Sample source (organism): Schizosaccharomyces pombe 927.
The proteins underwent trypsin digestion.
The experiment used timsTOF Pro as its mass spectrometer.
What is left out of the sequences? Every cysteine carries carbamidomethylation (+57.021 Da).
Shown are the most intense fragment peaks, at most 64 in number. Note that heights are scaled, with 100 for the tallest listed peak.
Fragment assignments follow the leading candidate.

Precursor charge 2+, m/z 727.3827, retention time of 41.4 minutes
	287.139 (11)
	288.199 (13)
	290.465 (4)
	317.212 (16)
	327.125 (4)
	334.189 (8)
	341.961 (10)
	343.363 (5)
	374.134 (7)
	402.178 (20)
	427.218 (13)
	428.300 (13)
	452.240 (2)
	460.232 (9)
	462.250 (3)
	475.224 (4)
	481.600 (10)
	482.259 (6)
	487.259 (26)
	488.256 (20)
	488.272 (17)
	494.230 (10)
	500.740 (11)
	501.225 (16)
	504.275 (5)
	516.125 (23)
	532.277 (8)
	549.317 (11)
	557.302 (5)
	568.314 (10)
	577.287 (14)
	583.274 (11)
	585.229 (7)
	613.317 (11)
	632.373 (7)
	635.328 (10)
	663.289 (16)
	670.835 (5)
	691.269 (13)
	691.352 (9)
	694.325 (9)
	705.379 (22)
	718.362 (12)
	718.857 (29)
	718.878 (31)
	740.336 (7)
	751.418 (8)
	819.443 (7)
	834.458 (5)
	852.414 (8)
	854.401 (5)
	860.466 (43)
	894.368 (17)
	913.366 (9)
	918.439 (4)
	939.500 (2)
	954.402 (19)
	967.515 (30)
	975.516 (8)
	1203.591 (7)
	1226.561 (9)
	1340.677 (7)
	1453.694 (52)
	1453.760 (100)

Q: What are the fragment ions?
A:
m/z 487.259: y4
m/z 860.466: y7
m/z 1203.591: y10
m/z 1340.677: y11
m/z 670.835: y11^2+
m/z 691.352: b6
m/z 854.401: b7
m/z 967.515: b8
m/z 334.189: b3-H2O
m/z 462.250: b4-H2O
m/z 939.500: a8
m/z 718.362: parent-H2O^2+
m/z 718.878: parent-NH3^2+

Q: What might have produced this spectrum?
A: IHTQNPYIPTNR (99%)

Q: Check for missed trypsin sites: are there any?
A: No.

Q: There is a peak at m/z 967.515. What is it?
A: You are looking at b8 at m/z 967.515, which corresponds to the first 8 residues (IHTQNPYI), charge 1+.

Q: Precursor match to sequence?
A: The calculated m/z is 727.3810, so the error is +2.4 ppm.

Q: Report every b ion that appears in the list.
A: b6, b7 and b8.